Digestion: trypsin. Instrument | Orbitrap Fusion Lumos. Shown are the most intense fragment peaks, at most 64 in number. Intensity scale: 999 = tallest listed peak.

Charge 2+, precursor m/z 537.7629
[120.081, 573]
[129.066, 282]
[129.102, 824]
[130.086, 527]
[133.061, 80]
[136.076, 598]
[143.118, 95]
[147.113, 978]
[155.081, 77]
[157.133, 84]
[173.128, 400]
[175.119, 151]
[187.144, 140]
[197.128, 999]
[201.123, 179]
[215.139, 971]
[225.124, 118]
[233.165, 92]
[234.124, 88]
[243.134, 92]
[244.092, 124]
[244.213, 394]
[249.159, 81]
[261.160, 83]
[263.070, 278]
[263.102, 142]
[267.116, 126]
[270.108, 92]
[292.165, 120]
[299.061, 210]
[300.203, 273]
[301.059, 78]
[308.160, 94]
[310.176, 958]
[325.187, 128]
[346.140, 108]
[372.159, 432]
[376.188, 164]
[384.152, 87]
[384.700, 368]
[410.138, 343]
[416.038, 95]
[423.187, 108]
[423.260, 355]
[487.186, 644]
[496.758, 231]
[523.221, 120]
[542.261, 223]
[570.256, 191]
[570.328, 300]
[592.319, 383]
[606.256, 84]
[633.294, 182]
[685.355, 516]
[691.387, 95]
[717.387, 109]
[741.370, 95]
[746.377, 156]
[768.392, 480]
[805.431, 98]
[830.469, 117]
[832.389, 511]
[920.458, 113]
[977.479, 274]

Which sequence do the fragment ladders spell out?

The precursor at m/z 537.7629 with charge 2+ has a neutral mass of 1073.511 Da.

Reading from the C-terminal end, the y series starts at water plus a proton (19.018):
y1 147.113: +128.095 = K
y2 310.176: +163.063 = Y
y3 423.260: +113.084 = L/I
y4 570.328: +147.068 = F
y5 685.355: +115.027 = D
y6 832.389: +147.034 = M(+15.99)
From the final y ion to the full peptide (MH+): 242.13 = a gap that may be E + L/I, or K + N (this step gives no order)

Together the steps give [242.13]M(+15.99)DFLYK, with each open stretch written as its mass. L stands for leucine or isoleucine, which have the same mass.

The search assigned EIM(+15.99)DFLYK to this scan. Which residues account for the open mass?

EI accounts for the 242.13 gap (calc. 242.127).
The whole peptide comes to 1073.510 Da, against 1073.511 measured.

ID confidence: firm, 99%
Peaks accounted for: 120.081 (immonium F); 129.102 (y1-H2O); 130.086 (y1-NH3); 136.076 (immonium Y); 147.113 (y1); 215.139 (a2); 225.124 (b2-H2O); 233.165 (int(FL-CO)); 243.134 (b2); 261.160 (int(FL)); 263.070 (int(M(+15.99)D)); 263.102 (int(DF)); 292.165 (y2-H2O); 310.176 (y2); 372.159 (b3-H2O); 376.188 (int(DFL)); 410.138 (int(M(+15.99)DF)); 423.260 (y3); 487.186 (b4-H2O); 523.221 (int(IM(+15.99)DF)); 570.328 (y4); 685.355 (y5); 768.392 (y6-CH4SO); 832.389 (y6)